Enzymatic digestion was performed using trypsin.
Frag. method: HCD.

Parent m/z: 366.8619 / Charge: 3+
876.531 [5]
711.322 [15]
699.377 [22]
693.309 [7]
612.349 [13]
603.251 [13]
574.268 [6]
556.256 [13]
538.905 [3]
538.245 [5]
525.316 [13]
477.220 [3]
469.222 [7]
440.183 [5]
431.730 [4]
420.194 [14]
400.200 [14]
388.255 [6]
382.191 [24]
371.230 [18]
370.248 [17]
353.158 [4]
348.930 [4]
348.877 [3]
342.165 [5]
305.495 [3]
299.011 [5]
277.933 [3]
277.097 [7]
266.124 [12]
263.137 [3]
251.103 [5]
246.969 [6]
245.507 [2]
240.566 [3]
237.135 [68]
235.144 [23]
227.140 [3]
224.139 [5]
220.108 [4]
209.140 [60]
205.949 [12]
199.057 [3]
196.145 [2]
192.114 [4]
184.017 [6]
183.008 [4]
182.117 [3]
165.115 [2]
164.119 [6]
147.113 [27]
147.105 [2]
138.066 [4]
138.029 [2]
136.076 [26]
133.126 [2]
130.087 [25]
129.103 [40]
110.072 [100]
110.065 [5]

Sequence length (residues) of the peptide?
The peptide has 9 residues.

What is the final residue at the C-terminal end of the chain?
Lysine, K.

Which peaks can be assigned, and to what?
147.113,y1 +K
388.255,y3 +QL
525.316,y4 +H
612.349,y5 +S
699.377,y6 +S
431.730,y7^2 +Y
237.135,b2 +HV
400.200,b3 +Y
574.268,b5 +SS
711.322,b6 +H
420.194,b7^2 +Q
129.103,y1-H2O
130.087,y1-NH3
370.248,y3-H2O
371.230,y3-NH3
110.065,b2-H2O^2
382.191,b3-H2O
469.222,b4-H2O
556.256,b5-H2O
693.309,b6-H2O
209.140,a2
251.103,internal YS
266.124,internal HQ
353.158,internal SHQ
110.072,Imm-H
136.076,Imm-Y

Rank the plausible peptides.
HVYSSHQLK - 99%

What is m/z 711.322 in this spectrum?
m/z: 711.322 | Ion: b6 | Description: the first 6 residues (HVYSSH), charge 1+

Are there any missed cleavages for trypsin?
No site was missed.